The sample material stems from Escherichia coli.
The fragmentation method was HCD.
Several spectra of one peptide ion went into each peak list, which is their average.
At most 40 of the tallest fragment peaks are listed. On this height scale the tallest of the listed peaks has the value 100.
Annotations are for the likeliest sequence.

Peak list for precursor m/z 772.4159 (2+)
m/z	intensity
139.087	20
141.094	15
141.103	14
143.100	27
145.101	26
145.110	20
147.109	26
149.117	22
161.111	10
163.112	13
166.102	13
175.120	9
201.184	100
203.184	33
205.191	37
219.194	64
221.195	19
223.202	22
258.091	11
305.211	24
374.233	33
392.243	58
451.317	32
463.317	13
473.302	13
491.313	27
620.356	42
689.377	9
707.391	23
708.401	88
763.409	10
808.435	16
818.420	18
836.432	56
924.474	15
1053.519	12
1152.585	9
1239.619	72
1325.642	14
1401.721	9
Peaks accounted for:
whole tag: 305.211
b1+: 392.243
y1+: 451.317
a2+: 463.317
b2-H2O+: 473.302
b2+: 491.313
b3+: 620.356
b4-H2O+: 689.377
b4+: 707.391
y3+: 708.401
precursor-H2O++: 763.409
a5+: 808.435
b5-H2O+: 818.420
b5+: 836.432
y5+: 924.474
y6+: 1053.519
y7+: 1152.585
Match: [iTRAQ8plex]-SVESEPC[Carbamidomethyl]K[iTRAQ8plex]
ID confidence: 0.99
Modified residues: an iTRAQ 8-plex tag on the N-terminus, carbamidomethylation on C7 and an iTRAQ 8-plex tag on K8
Chemical formula: C51[13C]14H110N16[15N]2O22S
Share of listed intensity explained: 42%
Protein match: UPF0381 protein YfcZ (yfcZ, P0AD33)
Stretches of unproven order: P6-C7